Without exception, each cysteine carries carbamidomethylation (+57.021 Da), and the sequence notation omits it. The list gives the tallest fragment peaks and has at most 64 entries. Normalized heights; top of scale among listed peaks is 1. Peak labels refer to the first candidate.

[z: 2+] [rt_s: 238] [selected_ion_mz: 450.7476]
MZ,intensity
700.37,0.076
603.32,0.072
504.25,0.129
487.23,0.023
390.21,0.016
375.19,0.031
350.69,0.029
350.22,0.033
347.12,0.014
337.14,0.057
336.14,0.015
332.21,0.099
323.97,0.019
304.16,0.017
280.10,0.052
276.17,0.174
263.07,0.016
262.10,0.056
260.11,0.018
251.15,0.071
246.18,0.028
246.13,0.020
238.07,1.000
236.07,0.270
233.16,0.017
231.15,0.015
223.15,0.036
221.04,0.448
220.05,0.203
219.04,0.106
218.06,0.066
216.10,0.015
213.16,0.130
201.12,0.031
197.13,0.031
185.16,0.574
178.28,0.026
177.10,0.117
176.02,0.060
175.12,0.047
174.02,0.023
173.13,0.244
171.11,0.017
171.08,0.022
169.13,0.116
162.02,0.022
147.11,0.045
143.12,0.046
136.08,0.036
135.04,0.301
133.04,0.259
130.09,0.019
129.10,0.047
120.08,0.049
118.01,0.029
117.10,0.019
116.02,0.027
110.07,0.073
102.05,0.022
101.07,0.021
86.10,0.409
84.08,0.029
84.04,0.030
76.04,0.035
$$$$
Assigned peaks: 175.12 = y1 | 390.21 = y3 | 504.25 = y4 | 603.32 = y5 | 700.37 = y6 | 350.69 = y6^2 | 201.12 = b2 | 487.23 = y4-NH3 | 173.13 = a2
Match: TVPVNTNR
Conf.: 0.80
Close rivals: something unlisted, 0.20
Observed mass: 899.481 Da

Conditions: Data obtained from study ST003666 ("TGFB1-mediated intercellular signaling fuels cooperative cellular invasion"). The origin of the sample is Homo sapiens. The study asks how leader and follower cell subpopulations, isolated from a collectively invading cancer cell population by image-guided selection (SaGA), communicate during cooperative invasion. Conditioned media from the two subpopulations were compared by label-free proteomics to define differences in their secreted proteins. The sample: material: conditioned medium; strain: follower subpopulation. Protease used: trypsin. Fragment spectra were generated by HCD and measured on Thermo Orbitrap Fusion Lumos Tribrid.